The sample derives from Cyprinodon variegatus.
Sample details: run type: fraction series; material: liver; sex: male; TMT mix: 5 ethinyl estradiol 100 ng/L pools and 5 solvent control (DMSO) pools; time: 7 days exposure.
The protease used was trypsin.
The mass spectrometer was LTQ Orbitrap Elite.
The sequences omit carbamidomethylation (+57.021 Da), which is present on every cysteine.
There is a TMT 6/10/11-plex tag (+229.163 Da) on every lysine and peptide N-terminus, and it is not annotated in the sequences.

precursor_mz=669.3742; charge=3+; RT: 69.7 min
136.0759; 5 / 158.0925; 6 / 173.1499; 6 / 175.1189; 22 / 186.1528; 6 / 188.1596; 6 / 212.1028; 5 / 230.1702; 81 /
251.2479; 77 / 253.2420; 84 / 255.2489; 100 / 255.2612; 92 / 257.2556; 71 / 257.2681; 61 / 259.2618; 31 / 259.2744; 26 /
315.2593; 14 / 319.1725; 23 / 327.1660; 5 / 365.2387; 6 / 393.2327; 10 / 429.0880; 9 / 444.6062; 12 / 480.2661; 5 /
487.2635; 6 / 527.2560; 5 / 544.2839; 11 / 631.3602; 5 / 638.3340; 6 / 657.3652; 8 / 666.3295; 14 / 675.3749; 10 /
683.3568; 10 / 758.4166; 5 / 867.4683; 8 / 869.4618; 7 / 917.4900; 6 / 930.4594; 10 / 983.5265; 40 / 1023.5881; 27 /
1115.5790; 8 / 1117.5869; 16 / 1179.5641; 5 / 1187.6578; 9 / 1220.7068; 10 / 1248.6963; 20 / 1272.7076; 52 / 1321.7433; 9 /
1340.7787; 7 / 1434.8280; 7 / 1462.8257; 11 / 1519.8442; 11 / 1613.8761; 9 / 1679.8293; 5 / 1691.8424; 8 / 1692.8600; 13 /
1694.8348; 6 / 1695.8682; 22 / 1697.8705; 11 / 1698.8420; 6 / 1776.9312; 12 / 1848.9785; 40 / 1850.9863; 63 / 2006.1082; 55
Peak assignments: [(175.12, "y1 +R"), (487.26, "y4 +PNT"), (544.28, "y5 +G"), (657.37, "y6 +L"), (758.42, "y7 +T"), (983.53, "y9 +PQ"), (1340.78, "y10 +K"), (1613.88, "y13 +SGE"), (393.23, "b1 +Y"), (480.27, "b2 +S"), (666.33, "b4 +GE"), (1023.59, "b5 +K"), (1248.70, "b7 +PQ"), (675.37, "b8++ +T"), (1462.83, "b9 +L"), (1519.84, "b10 +G"), (158.09, "y1-NH3"), (527.26, "y5-NH3"), (365.24, "a1"), (638.33, "a4"), (1220.71, "a7"), (1434.83, "a9"), (2006.11, "parent"), (136.08, "immonium Y"), (230.17, "cleaved tag")]
Peptide: YSGEKPQTLGPNTR, 0.99
Mods: only the fixed ones | Molecular formula: C82[13C]8H146N22[15N]2O27 | Backbone bonds with an ion: 9 of 13 | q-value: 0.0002 | Protein: UDP-glucuronosyltransferase (A0A3Q2D3P6) | Location: 338-351 | Protein's organism: Cyprinodon variegatus | Order taken from the database: G3-E4, P6-Q7, P11-T13